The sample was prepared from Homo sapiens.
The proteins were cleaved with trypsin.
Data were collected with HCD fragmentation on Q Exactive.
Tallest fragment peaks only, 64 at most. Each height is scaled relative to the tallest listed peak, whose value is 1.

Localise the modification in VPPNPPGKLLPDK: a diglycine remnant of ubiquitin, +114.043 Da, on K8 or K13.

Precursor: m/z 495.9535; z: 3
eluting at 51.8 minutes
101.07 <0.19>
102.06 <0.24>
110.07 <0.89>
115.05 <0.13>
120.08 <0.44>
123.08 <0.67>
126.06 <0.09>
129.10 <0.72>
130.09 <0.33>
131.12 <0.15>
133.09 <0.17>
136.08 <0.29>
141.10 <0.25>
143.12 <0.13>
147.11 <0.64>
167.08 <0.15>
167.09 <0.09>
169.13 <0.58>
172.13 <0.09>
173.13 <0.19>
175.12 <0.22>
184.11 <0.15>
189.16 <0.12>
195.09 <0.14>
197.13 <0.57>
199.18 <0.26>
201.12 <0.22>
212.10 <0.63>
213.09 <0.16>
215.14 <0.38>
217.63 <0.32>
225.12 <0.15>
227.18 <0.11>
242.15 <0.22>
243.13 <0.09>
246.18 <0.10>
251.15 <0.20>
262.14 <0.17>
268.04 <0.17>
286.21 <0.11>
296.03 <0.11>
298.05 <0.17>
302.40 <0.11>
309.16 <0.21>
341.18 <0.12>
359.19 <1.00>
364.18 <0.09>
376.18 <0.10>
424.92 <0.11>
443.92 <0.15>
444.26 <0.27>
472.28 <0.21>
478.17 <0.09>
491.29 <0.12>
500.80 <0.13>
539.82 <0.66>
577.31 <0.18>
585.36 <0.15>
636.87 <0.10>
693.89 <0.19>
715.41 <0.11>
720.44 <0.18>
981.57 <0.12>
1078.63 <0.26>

The answer is K8, corresponding to VPPNPPGK(+114.04)LLPDK. A fit to y1 at 147.11, y3 at 359.19 and y4 at 472.28 is obtained with K8 and not with K13.

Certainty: confident, 99%
Fragment ions:
mz,ion
147.11,y1
262.14,y2
359.19,y3
472.28,y4
585.36,y5
981.57,y8
491.29,y8++
1078.63,y9
539.82,y9++
693.89,y12++
197.13,b2
129.10,y1-H2O
130.09,y1-NH3
341.18,y3-H2O
169.13,a2
309.16,internal PPN
720.44,internal PPGK(+114.04)LL